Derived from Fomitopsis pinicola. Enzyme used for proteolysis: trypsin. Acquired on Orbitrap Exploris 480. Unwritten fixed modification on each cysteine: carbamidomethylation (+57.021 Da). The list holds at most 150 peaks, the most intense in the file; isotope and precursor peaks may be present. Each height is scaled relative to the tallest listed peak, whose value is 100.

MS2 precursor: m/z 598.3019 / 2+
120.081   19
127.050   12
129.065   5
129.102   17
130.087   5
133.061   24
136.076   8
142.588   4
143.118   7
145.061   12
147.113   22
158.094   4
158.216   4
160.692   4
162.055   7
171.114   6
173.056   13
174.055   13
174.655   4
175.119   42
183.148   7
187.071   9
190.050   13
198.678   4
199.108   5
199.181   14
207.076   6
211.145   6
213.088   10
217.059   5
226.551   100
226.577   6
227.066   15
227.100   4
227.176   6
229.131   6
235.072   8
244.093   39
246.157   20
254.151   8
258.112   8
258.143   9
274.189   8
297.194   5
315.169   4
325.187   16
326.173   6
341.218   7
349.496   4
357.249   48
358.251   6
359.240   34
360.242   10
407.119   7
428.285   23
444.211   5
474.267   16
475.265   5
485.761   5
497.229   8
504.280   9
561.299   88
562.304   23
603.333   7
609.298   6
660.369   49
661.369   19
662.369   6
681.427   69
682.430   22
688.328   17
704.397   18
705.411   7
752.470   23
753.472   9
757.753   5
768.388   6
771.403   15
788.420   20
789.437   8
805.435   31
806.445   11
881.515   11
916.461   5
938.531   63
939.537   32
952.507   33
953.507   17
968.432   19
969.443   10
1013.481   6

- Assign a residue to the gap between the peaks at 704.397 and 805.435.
  A difference of 101.038 is observed; it matches threonine (T), residue mass 101.048.

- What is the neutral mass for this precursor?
  1194.589 Da, from (m/z − 1.00728) × 2.

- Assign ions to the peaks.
  120.081 [Imm-F] | 158.094 [y1-NH3] | 175.119 [y1] | 227.066 [b2-NH3] | 244.093 [b2] | 504.280 [y4] | 704.397 [y6] | 788.420 [y7-NH3] | 805.435 [y7] | 806.445 [y7 iso1] | 952.507 [y8] | 953.507 [y8 iso1]

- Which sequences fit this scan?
  1. DQFTTVELSR (99%)

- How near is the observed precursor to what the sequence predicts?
  The computed m/z is 598.3013; the error is therefore +1.0 ppm.

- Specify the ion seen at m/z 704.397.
  m/z 704.397 is assigned as y6, that is, the last 6 residues (TVELSR), charge 1+.

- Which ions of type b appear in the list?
  b2.